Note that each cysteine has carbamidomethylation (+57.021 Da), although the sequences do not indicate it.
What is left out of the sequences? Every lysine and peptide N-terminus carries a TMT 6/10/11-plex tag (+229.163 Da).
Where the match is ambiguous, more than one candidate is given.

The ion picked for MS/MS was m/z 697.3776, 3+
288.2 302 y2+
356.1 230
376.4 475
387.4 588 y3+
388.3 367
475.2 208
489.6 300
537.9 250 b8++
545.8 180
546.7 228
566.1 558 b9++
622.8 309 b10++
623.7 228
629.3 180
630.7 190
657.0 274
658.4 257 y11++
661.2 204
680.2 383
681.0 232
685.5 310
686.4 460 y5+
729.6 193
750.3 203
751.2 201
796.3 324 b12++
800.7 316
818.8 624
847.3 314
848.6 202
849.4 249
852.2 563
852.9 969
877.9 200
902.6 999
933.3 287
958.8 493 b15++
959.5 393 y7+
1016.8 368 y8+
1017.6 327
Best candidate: TDDVDSLVGLCWLVIR
ID confidence: strong, 90%
Also possible: nothing close
Mods: only the fixed ones; Matched intensity: 31%; Bonds covered: 9 of 15; Protein match: DUF2428 domain-containing protein (PAPYR_1217, A0ABQ8UUE0); Position in protein: 447-462; Residues the ladder does not order: T1-D5, S6-V8

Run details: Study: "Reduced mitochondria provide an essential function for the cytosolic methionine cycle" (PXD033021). Sample origin: Paratrimastix pyriformis. Sample details: material: cells; tmt channels: differential centrifugation subcellular fractions (LOPIT). Proteins were subjected to digestion with trypsin. Instrument = Orbitrap Fusion; fragmentation = CID. Fragments were measured at unit resolution, so match them within 0.5 m/z.